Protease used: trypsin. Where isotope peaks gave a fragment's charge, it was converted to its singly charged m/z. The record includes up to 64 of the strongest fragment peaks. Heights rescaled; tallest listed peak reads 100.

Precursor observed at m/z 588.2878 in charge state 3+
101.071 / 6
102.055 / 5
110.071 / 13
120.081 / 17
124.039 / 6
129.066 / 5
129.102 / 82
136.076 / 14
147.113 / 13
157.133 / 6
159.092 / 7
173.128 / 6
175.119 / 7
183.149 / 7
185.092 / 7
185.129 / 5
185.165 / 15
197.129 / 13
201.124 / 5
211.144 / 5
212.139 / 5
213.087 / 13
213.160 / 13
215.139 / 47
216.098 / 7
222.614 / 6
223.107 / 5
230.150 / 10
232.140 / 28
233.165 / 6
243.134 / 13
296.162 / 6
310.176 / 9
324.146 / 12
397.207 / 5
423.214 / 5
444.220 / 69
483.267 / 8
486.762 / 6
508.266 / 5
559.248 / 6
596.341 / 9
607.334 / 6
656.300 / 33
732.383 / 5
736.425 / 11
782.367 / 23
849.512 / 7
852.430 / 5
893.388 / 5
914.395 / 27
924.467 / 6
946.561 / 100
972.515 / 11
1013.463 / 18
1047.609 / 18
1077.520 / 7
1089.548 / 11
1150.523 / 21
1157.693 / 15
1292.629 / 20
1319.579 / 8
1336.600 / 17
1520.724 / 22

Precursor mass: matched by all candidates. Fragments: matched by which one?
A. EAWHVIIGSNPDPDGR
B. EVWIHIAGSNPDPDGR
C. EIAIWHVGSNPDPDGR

The answer is C. Count the b and y ions that match: 7 for A, 7 for B and 12 for C.

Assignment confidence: near certain, 99%
Matched peaks: 444.220 [y4] | 215.139 [a2] | 656.300 [y6] | 232.140 [y2] | 914.395 [y9] | 1520.724 [y14] | 1150.523 [y11] | 1013.463 [y10] | 1336.600 [y12] | 110.071 [imm H] | 243.134 [b2] | 1089.548 [b10-H2O] | 1319.579 [y12-NH3] | 175.119 [y1] | 159.092 [imm W] | 296.162 [b3-H2O] | 559.248 [y5] | 222.614 [y4 2+] | 732.383 [b6-H2O] | 508.266 [int. AIWH] | 102.055 [a1] | 423.214 [int. WHV]